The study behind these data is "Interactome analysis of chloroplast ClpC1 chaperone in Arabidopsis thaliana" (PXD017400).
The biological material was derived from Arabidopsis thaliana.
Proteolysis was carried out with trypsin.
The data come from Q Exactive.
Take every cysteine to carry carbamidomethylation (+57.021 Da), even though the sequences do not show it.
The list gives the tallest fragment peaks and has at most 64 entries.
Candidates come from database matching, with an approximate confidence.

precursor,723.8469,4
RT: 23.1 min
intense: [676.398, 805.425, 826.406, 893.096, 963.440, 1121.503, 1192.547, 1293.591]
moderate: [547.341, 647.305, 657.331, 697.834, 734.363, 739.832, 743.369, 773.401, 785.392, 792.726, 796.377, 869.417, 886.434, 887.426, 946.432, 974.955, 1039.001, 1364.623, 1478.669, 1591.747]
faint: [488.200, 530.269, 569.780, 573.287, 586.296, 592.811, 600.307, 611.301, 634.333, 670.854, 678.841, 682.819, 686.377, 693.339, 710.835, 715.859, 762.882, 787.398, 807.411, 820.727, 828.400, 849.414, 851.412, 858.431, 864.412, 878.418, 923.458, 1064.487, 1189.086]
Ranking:
1. SQAETGEIKGHYLNATAGTCEE(-h2o)M(ox)IKR: 30%
2. SQAETGEIKGHYLNATAGTCE(-h2o)EM(ox)IKR: 30%
3. SQAETGEIKGHYLNATAGTCE(-h2o)EM(ox)LKR: 30%
Measured neutral mass: 2891.358 Da
Ion assignments (best match): 569.780 [b11^2]; 647.305 [y11^2]; 657.331 [y5-NH3]; 682.819 [y12^2]; 739.832 [y13^2]; 785.392 [y6-H2O]; 792.726 [y21^3]; 796.377 [y14^2]; 826.406 [y22^3]; 869.417 [y23^3]; 886.434 [b17^2]; 893.096 [y24^3]; 946.432 [y16^2]; 963.440 [y7]; 974.955 [y17^2]; 1039.001 [y18^2]; 1064.487 [y8]; 1121.503 [y9]; 1192.547 [y10]; 1293.591 [y11]; 1364.623 [y12]; 1478.669 [y13]; 1591.747 [y14]